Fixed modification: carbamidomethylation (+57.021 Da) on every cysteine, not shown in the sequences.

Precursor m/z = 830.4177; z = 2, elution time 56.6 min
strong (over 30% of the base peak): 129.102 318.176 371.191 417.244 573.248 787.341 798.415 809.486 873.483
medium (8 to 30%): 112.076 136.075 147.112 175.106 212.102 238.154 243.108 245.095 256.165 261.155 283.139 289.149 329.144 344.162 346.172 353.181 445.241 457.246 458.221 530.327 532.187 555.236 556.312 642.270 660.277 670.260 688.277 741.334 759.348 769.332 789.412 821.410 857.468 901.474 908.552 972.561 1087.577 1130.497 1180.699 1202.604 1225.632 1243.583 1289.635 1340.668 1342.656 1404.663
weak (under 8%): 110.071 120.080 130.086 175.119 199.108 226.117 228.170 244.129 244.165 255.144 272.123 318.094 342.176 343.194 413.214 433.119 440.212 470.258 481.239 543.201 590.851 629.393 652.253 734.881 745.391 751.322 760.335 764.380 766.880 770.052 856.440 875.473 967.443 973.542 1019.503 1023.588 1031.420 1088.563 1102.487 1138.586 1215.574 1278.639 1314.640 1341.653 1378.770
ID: [Formyl]-VKDSDDVPM[Oxidation]VLVGNK
Match confidence: probable
Elemental formula: C70H118N18O26S | Monoisotopic mass: 1658.8185 Da | Matched intensity: 71% | Cleavages seen: 13 of 14 | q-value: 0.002
Assigned peaks: y1+ = 147.11; y2+ = 261.16; y3+ = 318.18; y4+ = 417.24; y5+ = 530.33; y6+ = 629.39; y8+ = 873.48; y10+ = 1087.58; y11+ = 1202.60; y12+ = 1289.64; y13+ = 1404.66; y14++ = 766.88; b2+ = 256.17; b3+ = 371.19; b4+ = 458.22; b5+ = 573.25; b6+ = 688.28; b7+ = 787.34; b10+ = 1130.50; b11+ = 1243.58; b12+ = 1342.66; y1-H2O+ = 129.10; y1-NH3+ = 130.09; y2-NH3+ = 244.13; y8-CH4SO+ = 809.49; y9-CH4SO+ = 908.55; y12-CH4SO+ = 1225.63; y13-CH4SO+ = 1340.67; y14-CH4SO++ = 734.88; b2-H2O+ = 238.15; b3-H2O+ = 353.18; b4-H2O+ = 440.21; b5-H2O+ = 555.24; b6-H2O+ = 670.26; b7-H2O+ = 769.33; a2+ = 228.17; a3+ = 343.19; a6+ = 660.28; a7+ = 759.35; parent-CH4SO++ = 798.42; parent-H2O++ = 821.41; int PM[Oxidation] = 245.10; int DSD = 318.09; int VPM[Oxidation] = 344.16; int DSDD = 433.12; int PM[Oxidation]VL = 457.25; int PM[Oxidation]VLV = 556.31

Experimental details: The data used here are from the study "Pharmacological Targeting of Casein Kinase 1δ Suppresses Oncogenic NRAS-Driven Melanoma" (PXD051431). The sample material stems from Homo sapiens. Recorded for this sample: material: cells; treatment: bait: FLAG-S-USP46; extract: tandem affinity purification (anti-FLAG then S-protein). The proteins underwent trypsin digestion. Mass spectrometer Q Exactive, fragmentation HCD.